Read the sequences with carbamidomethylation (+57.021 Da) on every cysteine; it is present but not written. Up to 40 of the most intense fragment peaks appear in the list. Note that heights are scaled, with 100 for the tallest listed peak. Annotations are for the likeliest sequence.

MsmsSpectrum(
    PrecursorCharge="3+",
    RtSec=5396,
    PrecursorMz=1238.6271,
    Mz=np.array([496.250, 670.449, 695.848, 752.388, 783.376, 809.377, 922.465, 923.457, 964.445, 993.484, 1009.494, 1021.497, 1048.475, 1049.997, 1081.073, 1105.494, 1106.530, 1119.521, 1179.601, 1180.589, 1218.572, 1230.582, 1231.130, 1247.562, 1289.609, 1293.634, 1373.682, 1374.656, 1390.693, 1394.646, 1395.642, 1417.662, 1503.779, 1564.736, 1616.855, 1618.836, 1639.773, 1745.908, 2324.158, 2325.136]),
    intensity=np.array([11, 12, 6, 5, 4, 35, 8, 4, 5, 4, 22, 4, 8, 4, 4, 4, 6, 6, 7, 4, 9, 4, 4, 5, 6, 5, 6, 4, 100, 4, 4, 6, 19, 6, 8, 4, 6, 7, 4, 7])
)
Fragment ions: 496.25 = y4, 809.38 = y7 +PTD, 922.47 = y8 +L, 1009.49 = y9 +S, 1179.60 = y11 +GI, 1293.63 = y12 +N, 1390.69 = y13 +P, 695.85 = y13^2+, 1503.78 = y14 +L, 752.39 = y14^2+, 1616.86 = y15 +I, 1745.91 = y16 +E, 1105.49 = b10, 1218.57 = b11 +I, 1289.61 = b12 +A, 1417.66 = b13 +Q, 1564.74 = b14 +F, 2324.16 = b21, 1373.68 = y13-NH3
Peptide call: GLPFGCSKEEIAQFFSGLEILPNGISLPTDYTGR
Reliability: 0.90
Precursor mass error: +4.0 ppm; Backbone bonds with an ion: 15 of 33; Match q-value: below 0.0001; Species: Nasonia vitripennis

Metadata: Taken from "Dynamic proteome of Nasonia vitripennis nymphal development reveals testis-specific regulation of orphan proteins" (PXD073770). The sample analysed here came from Nasonia vitripennis. The protease here was trypsin. Note that the instrument was Q Exactive HF.